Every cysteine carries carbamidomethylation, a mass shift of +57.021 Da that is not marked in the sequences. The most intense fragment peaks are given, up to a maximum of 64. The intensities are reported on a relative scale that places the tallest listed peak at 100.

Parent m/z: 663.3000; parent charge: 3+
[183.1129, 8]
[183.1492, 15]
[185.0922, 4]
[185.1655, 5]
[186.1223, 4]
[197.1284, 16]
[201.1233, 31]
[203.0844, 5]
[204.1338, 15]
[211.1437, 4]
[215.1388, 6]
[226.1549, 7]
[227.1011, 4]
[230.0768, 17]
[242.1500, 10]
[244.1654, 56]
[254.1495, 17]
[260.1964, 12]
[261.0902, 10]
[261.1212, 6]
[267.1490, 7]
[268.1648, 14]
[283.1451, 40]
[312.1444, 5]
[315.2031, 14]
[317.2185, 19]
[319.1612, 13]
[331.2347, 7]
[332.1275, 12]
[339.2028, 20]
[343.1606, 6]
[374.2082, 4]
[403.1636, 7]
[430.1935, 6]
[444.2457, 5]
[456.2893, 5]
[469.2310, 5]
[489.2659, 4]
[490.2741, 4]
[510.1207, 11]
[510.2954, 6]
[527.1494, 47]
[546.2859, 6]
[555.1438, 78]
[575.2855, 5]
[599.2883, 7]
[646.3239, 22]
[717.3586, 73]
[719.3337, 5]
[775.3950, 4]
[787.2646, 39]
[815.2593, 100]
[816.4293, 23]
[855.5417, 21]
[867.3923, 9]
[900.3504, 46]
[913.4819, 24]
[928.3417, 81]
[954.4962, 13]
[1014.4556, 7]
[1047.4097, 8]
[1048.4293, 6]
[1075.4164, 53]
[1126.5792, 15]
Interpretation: CCN[Ammonia-loss]HPYLFPVAAMEAPK
Estimated confidence: 0.75
Labelled peaks:
[183.1129, 8] (?)
[183.1492, 15] (?)
[185.0922, 4] (?)
[185.1655, 5] (?)
[186.1223, 4] (?)
[197.1284, 16] (int(PV))
[201.1233, 31] (?)
[203.0844, 5] (int(AM))
[204.1338, 15] (?)
[211.1437, 4] (?)
[215.1388, 6] (?)
[226.1549, 7] (y2-H2O)
[227.1011, 4] (?)
[230.0768, 17] (?)
[242.1500, 10] (int(VAA))
[244.1654, 56] (y2)
[254.1495, 17] (?)
[260.1964, 12] (?)
[261.0902, 10] (int(ME))
[261.1212, 6] (int(PY))
[267.1490, 7] (?)
[268.1648, 14] (int(PVA))
[283.1451, 40] (?)
[312.1444, 5] (?)
[315.2031, 14] (y3)
[317.2185, 19] (?)
[319.1612, 13] (?)
[331.2347, 7] (?)
[332.1275, 12] (int(AME))
[339.2028, 20] (int(PVAA))
[343.1606, 6] (?)
[374.2082, 4] (int(PYL))
[403.1636, 7] (int(AAME))
[430.1935, 6] (?)
[444.2457, 5] (y4)
[456.2893, 5] (?)
[469.2310, 5] (?)
[489.2659, 4] (?)
[490.2741, 4] (?)
[510.1207, 11] (?)
[510.2954, 6] (?)
[527.1494, 47] (a4)
[546.2859, 6] (?)
[555.1438, 78] (b4)
[575.2855, 5] (y5)
[599.2883, 7] (int(PVAAME))
[646.3239, 22] (y6)
[717.3586, 73] (y7)
[719.3337, 5] (?)
[775.3950, 4] (?)
[787.2646, 39] (a6)
[815.2593, 100] (b6)
[816.4293, 23] (y8)
[855.5417, 21] (?)
[867.3923, 9] (?)
[900.3504, 46] (a7)
[913.4819, 24] (y9)
[928.3417, 81] (b7)
[954.4962, 13] (?)
[1014.4556, 7] (?)
[1047.4097, 8] (?)
[1048.4293, 6] (?)
[1075.4164, 53] (b8)
[1126.5792, 15] (?)

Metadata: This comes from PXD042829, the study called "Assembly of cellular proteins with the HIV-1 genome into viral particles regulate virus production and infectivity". Species of origin: Homo sapiens. Conditions of this sample: strain: SupT1; material: whole-cell lysate; dataset: whole-cell proteome. Digestion protease: trypsin. The instrument was Q Exactive. These are deconvoluted peaks, so an ion of higher charge, the precursor included, can appear at its 1+ m/z.